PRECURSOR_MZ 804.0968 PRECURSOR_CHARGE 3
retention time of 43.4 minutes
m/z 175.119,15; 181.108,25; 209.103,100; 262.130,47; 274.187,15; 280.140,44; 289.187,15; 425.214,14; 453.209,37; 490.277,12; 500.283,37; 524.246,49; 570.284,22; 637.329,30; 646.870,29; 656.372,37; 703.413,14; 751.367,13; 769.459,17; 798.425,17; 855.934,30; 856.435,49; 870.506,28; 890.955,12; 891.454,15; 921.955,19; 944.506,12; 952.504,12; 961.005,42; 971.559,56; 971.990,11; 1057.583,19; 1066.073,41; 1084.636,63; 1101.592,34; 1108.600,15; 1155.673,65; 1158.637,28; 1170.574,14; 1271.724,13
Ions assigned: 181.108 -> a2+, 209.103 -> b2+, 262.130 -> b3-H2O+, 280.140 -> b3+, 289.187 -> y3+, 490.277 -> b5+, 570.284 -> b12++, 798.425 -> parent-NH3+++, 890.955 -> b18++, 891.454 -> b18++ isotope, 944.506 -> y9+, 961.005 -> y19++, 1057.583 -> y10+, 1066.073 -> y21++, 1101.592 -> y22++, 1158.637 -> y11+, 1271.724 -> y12+
Possible identities:
  HAAPLPEAGTGHLTLQADLLDAAK, probability 90%
Modifications: none
Mass error: +1.4 ppm
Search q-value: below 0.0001
Source protein: 3-Oxoacyl-[acyl-carrier protein] reductase (H16_B2496, Q0JY96)
Species: Cupriavidus necator
Precursor neutral mass: 2409.269 Da
Residues whose order the peaks leave open: H1-A2, P4-L5, P6-H12, Q16-D18, L19-D21, A22-K24

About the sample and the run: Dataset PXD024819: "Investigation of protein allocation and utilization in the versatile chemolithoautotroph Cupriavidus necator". Sample source (organism): Cupriavidus necator H16. Enzymatic digestion was performed using trypsin. Acquisition details: instrument Q Exactive HF, fragmentation HCD.